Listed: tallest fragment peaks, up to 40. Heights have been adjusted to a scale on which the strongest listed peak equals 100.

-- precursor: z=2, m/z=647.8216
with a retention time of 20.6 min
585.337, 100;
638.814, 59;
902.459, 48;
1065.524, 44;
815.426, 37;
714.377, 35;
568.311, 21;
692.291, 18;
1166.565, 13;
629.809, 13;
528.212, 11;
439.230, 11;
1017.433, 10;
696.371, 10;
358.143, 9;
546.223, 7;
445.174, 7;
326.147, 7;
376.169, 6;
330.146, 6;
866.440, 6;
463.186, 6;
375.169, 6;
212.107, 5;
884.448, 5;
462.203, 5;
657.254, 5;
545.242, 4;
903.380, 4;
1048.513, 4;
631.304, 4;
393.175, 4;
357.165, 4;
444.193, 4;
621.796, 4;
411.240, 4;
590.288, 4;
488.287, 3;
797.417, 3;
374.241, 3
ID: QTYSTEPNNLK
Certainty: firm
Chemical formula: C55H87N15O21
Theoretical neutral mass: 1293.6201 Da
Intensity explained: 82%
Cleavages seen: 8 of 10
Fragment annotation:
585.337,y5
638.814,prec-18^2
902.459,y8
1065.524,y9
815.426,y7
714.377,y6
568.311,y5-17
692.291,b6-18
1166.565,y10
439.230,PNNL internal
1017.433,b9-18
696.371,y6-18
326.147,PNN internal
463.186,b4-17
375.169,b3-18
212.107,b2-18
884.448,y8-18
462.203,b4-18
903.380,b8-18
393.175,b3
488.287,y4
797.417,y7-18
374.241,y3

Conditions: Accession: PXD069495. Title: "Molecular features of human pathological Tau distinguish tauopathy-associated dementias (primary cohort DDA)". Biological source: Homo sapiens. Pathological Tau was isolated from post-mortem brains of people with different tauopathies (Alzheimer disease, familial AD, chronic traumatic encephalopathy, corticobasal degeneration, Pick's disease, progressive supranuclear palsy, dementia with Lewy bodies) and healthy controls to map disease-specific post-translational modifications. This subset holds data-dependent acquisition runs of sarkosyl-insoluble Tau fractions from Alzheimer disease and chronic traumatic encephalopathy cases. Experimental condition: material: cerebral cortex; clinical group: chronic traumatic encephalopathy; extract: sarkosyl-insoluble fraction. Enzyme used for proteolysis: trypsin. The data come from timsTOF Pro.